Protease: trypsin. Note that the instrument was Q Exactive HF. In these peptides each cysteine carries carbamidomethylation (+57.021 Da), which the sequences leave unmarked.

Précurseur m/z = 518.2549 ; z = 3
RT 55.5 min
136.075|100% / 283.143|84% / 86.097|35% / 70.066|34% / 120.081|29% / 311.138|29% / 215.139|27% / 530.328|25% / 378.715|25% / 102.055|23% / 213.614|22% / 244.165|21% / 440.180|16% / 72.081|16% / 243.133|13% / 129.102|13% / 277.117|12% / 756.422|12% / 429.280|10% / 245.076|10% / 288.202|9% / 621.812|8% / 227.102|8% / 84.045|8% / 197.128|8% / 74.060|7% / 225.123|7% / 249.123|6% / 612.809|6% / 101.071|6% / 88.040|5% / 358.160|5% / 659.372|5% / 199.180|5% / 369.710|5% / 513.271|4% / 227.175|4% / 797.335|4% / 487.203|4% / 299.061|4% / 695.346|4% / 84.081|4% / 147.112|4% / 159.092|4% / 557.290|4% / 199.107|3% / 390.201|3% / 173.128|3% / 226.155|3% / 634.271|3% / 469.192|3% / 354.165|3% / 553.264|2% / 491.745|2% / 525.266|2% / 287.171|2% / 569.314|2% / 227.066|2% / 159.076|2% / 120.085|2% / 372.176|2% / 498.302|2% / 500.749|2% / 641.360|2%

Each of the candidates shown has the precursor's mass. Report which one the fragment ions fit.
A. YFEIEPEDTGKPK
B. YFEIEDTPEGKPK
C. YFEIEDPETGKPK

Selected: C, YFEIEDPETGKPK. b and y ions that find a matching peak: 12 for A, 14 for B and 16 for C.

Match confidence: 0.99
Fragment ions:
y1 147.112
y1 2+ 74.060
y2 244.165
y4 429.280
y5 530.328
y6 659.372
y7 756.422
y7 2+ 378.715
y9 2+ 500.749
y10 2+ 557.290
y11 2+ 621.812
y12 2+ 695.346
b2 311.138
b3 440.180
b4 553.264
b6 797.335
y1-H2O 129.102
y2-H2O 226.155
y6-H2O 641.360
y7-H2O 2+ 369.710
y9-H2O 2+ 491.745
y11-H2O 2+ 612.809
a2 283.143
a4 525.266
int(TG) 159.076
int(PE-CO) 199.107
int(EI-CO) 215.139
int(EI-H2O) 225.123
int(ED-H2O) 227.066
int(PE) 227.102
int(EI) 243.133
int(ED) 245.076
int(FE-CO) 249.123
int(FE) 277.117
int(TGK) 287.171
int(EIE-H2O) 354.165
int(IED) 358.160
int(EIE) 372.176
int(FEI) 390.201
int(EIED) 487.203
immonium P 70.066
immonium E-H2O 84.045
immonium K-NH3 84.081
immonium L/I 86.097
immonium D 88.040
immonium E 102.055
immonium F 120.081
immonium Y 136.075